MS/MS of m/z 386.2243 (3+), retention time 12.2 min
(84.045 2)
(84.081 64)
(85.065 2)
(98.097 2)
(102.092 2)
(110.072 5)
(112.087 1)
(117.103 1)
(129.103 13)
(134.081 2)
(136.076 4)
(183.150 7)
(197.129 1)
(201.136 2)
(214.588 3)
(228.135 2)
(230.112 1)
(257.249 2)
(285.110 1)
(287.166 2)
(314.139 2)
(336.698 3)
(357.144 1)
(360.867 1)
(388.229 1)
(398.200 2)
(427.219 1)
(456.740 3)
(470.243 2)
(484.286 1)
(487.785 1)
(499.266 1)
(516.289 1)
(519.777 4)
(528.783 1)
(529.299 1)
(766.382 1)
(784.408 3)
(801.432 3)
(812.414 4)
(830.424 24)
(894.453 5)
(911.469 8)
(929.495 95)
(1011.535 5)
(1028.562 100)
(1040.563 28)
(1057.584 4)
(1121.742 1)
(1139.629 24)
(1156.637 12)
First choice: KVQERQNRV (very high, 99%)
Elemental formula: C47H85N19O15
Theoretical neutral mass: 1155.6473 Da
Explained intensity: 62%
Cleavages seen: 6 of 8
From protein: Splicing factor 3B subunit 1 (SF3B1, O75533)
Protein's organism: Homo sapiens
Peak labels:
mz,ion
84.045,imm E-H2O
84.081,imm K-NH3
112.087,imm R-NH3
228.135,int(VQ)
336.698,y5^2+
388.229,y3
456.740,y7-NH3^2+
499.266,y4-NH3
516.289,y4
784.408,y6-NH3
801.432,y6
929.495,y7
1011.535,y8-NH3
1028.562,y8

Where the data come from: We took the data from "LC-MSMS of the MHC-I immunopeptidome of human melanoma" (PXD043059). This sample is of Homo sapiens origin. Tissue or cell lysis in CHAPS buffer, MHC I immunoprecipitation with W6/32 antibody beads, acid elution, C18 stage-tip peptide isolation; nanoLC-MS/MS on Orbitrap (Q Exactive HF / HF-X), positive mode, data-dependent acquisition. Conditions of this sample: extract: MHC class I immunoprecipitated peptides. Measurement was carried out with no protease digestion.